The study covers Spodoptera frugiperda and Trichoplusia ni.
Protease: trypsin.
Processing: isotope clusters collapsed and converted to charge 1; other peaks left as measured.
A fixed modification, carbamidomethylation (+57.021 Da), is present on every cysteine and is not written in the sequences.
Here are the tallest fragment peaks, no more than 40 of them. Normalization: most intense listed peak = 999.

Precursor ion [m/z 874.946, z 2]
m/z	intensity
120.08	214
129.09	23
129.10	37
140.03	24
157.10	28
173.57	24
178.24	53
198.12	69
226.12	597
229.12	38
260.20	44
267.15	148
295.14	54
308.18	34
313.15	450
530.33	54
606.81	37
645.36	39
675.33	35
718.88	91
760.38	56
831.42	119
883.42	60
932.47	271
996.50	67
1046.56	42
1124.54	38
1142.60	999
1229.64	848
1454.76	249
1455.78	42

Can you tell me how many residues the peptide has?
Peptide length = 16 residues.

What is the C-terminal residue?
That is lysine (K).

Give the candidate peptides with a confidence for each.
FFPQSPLTADDAQAIK
Confidence in the match: 0.99

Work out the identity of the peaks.
immonium F = 120.08 | y1-H2O = 129.10 | PQ-CO internal = 198.12 | PQ internal = 226.12 | y2 = 260.20 | a2 = 267.15 | b2 = 295.14 | PQS internal = 313.15 | y5 = 530.33 | y12-NH3^2+ = 606.81 | y6 = 645.36 | y14-H2O^2+ = 718.88 | y7 = 760.38 | y8 = 831.42 | y9 = 932.47 | y11 = 1142.60 | y12 = 1229.64 | y14 = 1454.76

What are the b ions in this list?
b2.